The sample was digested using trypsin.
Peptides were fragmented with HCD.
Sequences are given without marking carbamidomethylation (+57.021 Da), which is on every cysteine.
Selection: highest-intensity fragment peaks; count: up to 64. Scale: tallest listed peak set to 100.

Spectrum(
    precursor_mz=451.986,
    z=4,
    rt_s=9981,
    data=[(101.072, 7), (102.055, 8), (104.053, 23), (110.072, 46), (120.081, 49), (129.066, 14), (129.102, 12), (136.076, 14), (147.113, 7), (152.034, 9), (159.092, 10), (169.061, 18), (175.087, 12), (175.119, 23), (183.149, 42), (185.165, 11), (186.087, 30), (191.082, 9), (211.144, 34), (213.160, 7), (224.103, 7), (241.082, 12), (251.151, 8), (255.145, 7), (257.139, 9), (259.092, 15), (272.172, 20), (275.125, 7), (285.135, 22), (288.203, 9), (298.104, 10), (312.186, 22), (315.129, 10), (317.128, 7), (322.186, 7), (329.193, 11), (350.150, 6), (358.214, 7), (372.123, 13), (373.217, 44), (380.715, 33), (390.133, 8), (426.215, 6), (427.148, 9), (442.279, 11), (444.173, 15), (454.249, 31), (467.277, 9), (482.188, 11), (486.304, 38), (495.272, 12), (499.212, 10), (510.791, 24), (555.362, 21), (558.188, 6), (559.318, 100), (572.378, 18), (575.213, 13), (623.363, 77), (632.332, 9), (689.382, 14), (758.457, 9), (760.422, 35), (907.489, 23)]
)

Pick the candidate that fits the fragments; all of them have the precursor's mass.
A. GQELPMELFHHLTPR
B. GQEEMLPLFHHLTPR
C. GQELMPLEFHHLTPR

B; GQEEMLPLFHHLTPR.

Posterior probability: 99%
Peak annotations: 559.32 is y9 2+, 623.36 is y5, 120.08 is F immonium, 110.07 is H immonium, 373.22 is y3, 183.15 is int LP-CO, 486.30 is y4, 760.42 is y6, 211.14 is int LP, 380.72 is y6 2+, 454.25 is y7 2+, 186.09 is b2, 510.79 is y8 2+, 907.49 is y7, 104.05 is M immonium, 175.12 is y1, 285.14 is int FH, 312.19 is y5 2+, 272.17 is y2, 169.06 is b2-NH3, 444.17 is b4, 259.09 is int EE, 575.21 is b5, 372.12 is int EEM-H2O, 241.08 is int EE-H2O, 495.27 is int PLFH, 298.10 is b3-NH3, 315.13 is b3, 257.14 is int FH-CO, 427.15 is b4-NH3, 632.33 is int PLFHH, 390.13 is int EEM, 102.06 is E immonium, 251.15 is int HL, 101.07 is Q immonium, 358.21 is int PLF, 255.15 is y2-NH3, 275.13 is int HH, 558.19 is b5-NH3